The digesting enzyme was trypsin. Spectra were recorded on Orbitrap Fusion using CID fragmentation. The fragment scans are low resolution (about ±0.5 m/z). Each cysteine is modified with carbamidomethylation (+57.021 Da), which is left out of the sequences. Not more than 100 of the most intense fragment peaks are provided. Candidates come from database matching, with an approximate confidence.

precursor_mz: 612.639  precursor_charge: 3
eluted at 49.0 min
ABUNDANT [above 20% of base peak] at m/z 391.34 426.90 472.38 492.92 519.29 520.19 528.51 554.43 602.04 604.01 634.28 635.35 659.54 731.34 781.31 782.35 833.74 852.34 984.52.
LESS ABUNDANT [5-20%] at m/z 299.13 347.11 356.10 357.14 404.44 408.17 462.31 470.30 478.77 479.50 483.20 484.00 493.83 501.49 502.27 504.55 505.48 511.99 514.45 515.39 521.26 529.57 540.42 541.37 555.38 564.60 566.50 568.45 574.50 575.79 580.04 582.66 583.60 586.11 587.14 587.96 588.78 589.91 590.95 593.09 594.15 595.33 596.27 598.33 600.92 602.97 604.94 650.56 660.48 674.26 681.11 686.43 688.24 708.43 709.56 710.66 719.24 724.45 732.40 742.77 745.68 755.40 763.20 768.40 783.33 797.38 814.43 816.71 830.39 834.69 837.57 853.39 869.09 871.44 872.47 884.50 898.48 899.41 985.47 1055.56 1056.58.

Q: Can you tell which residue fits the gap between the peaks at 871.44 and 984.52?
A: Between the peaks lies a gap of 113.08, matching leucine or isoleucine (L/I), for which the residue mass is 113.08.

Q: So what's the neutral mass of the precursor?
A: It comes to 1834.895 Da, via (m/z − 1.00728) × 3.

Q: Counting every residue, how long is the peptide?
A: The peptide has 18 residues.

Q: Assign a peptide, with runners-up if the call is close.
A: VASEKADLGLAFDGDGDR
Reliability: secure, 99%
Alternative assignments: none close

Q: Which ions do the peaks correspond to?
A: 347.11 [y(3)], 391.34 [y(7)^2+], 462.31 [y(4)], 483.20 [y(9)^2+], 492.92 [b(10)^2+], 511.99 [y(10)^2+], 519.29 [y(5)], 520.19 [y(5) isotope], 528.51 [b(11)^2+], 602.04 [b(12)^2+], 634.28 [y(6)], 635.35 [y(6) isotope], 659.54 [b(13)^2+], 781.31 [y(7)], 782.35 [y(7) isotope], 797.38 [b(8)-17], 814.43 [b(8)], 833.74 [y(16)^2+], 852.34 [y(8)], 869.09 [y(17)^2+], 871.44 [b(9)], 984.52 [b(10)], 985.47 [b(10) isotope], 1055.56 [b(11)]

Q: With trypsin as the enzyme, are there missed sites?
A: Cleavage was missed after K5, for a total of 1.

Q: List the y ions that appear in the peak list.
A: y3, y4, y5, y6, y7, y8, y9, y10, y16 and y17.